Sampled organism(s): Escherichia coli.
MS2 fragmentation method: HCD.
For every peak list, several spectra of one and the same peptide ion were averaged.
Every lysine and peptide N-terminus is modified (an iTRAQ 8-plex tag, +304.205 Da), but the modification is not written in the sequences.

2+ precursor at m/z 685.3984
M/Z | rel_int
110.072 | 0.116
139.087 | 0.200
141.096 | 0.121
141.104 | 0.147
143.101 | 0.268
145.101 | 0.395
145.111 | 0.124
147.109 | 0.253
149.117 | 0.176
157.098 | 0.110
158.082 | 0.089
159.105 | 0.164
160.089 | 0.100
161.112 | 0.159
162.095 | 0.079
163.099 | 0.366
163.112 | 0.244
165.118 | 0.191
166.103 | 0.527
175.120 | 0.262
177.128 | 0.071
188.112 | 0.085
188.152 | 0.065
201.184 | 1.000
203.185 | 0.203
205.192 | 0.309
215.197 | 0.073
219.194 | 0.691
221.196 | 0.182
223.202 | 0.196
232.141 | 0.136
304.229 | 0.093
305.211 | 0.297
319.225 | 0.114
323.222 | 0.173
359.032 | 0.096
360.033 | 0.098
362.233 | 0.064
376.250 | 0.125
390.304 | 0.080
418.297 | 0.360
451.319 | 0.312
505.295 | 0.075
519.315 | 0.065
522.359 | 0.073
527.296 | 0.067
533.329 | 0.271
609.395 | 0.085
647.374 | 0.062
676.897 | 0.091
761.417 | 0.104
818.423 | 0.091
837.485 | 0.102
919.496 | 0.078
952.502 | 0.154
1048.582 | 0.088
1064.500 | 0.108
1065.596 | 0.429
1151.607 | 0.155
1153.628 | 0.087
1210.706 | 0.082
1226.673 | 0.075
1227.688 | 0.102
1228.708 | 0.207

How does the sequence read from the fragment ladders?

The precursor's neutral mass is 1368.782 Da, given m/z 685.3984 and charge 2+.

The y ladder begins at 19.018 (water plus a proton) and is read from the C-terminus:
y1 451.319: +432.301 = K(+304.21)
y2 522.359: +71.040 = A
y3 609.395: +87.036 = S
y5 837.485: +228.090 = a gap (could be M + P, or N + N, in either order)
y6 952.502: +115.017 = D
Last y ion to MH+: 417.29 = L/I with the terminal +304.21

b series, reading in from the N-terminus, initial value a proton (1.007):
b1 418.297: +417.290 = L/I with the terminal +304.21
b2 533.329: +115.032 = D
b3 647.374: +114.045 = N
b4 761.417: +114.043 = N
b6 919.496: +158.079 = a gap (could be A + S, or G + T, in either order)
Mass difference, last b ion to MH+ minus H2O: 432.28 = K(+304.21)

The spectrum is assigned to IDNNSAK, calculated mass 1368.782 Da. Caveat: nothing in these steps tells L from I.

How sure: high
Assignments: 305.21 is cleaved tag, 390.30 is a1+, 418.30 is b1+, 451.32 is y1+, 522.36 is y2+, 533.33 is b2+, 609.40 is y3+, 647.37 is b3+, 676.90 is prec-NH3++, 761.42 is b4+, 837.49 is y5+, 919.50 is b6+, 952.50 is y6+